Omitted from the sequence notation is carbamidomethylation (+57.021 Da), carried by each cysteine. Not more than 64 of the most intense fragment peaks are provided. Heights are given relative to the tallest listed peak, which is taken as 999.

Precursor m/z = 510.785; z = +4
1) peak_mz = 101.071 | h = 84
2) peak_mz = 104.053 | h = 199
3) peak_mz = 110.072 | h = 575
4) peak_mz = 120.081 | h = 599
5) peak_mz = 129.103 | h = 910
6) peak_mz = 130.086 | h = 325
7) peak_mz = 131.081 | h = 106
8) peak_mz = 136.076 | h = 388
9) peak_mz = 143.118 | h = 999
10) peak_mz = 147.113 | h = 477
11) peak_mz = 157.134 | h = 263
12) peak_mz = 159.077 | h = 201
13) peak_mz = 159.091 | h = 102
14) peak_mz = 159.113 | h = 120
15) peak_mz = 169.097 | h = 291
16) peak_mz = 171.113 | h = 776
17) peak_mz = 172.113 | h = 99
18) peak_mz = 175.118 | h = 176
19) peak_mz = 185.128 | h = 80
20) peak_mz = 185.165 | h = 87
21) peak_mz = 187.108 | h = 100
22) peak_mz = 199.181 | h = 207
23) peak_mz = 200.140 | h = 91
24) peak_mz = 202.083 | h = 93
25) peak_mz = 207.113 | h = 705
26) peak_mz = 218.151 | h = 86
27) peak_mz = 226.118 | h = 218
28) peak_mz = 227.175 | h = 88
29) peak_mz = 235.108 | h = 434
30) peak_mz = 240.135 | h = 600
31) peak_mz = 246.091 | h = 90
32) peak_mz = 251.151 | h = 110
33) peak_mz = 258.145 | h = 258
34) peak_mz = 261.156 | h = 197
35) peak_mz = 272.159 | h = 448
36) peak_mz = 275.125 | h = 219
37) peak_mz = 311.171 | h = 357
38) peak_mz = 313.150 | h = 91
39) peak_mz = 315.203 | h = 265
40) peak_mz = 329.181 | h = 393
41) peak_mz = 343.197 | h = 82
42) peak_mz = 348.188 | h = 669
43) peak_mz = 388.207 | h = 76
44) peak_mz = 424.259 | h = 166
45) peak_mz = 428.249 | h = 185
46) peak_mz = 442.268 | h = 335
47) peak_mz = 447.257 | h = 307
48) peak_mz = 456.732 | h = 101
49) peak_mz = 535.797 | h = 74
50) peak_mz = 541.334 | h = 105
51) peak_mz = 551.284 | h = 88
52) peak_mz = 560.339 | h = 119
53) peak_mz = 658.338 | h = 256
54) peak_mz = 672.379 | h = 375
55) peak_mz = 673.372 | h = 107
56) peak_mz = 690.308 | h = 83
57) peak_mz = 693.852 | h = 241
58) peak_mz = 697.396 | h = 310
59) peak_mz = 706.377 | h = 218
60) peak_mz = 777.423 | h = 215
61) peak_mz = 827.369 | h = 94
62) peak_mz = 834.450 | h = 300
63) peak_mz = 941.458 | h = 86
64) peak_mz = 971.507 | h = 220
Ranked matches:
- VAVSALLAGGMVHHHLVSNK 0.95
Mods: none
Calculated monoisotopic mass: 2039.1098 Da
Cleavages seen: 14 of 19
From protein: Glutamate synthase [NADH] (en(am)-2, V5IN94)
Taxon: Neurospora crassa
Observed mass: 2039.111 Da
Order not shown by the fragments: V1-A2, V3-A5, G9-M11
Matched peaks: 104.053 is M immonium, 110.072 is H immonium, 129.103 is y1-H2O+, 130.086 is y1-NH3+, 131.081 is y2++, 143.118 is a2+, 147.113 is y1+, 157.134 is internal AL-CO, 159.077 is internal SA, 159.113 is internal VS-CO, 169.097 is internal VS-H2O, 171.113 is b2+, 185.128 is internal AL, 187.108 is internal VS, 199.181 is internal LL-CO, 202.083 is internal SN, 227.175 is internal LL, 240.135 is internal AVS-H2O, 246.091 is internal GGM, 251.151 is internal HL, 258.145 is internal AVS, 261.156 is y2+, 272.159 is y5-NH3++, 275.125 is internal HH, 329.181 is internal AVSA, 348.188 is y3+, 388.207 is internal HHL, 428.249 is b5+, 447.257 is y4+, 535.797 is y9++, 541.334 is b6+, 560.339 is y5+, 658.338 is y12++, 693.852 is y13++, 697.396 is y6+, 834.450 is y7+, 971.507 is y8+

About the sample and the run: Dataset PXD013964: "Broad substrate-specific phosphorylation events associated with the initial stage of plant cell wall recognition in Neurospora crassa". Taxon: Neurospora crassa. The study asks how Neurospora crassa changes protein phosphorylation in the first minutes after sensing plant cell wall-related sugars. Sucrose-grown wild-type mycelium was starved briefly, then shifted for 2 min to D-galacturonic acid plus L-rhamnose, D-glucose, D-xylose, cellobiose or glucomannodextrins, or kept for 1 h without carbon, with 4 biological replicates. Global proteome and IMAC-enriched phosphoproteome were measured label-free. Digestion was done with trypsin. MS/MS acquired on Q Exactive.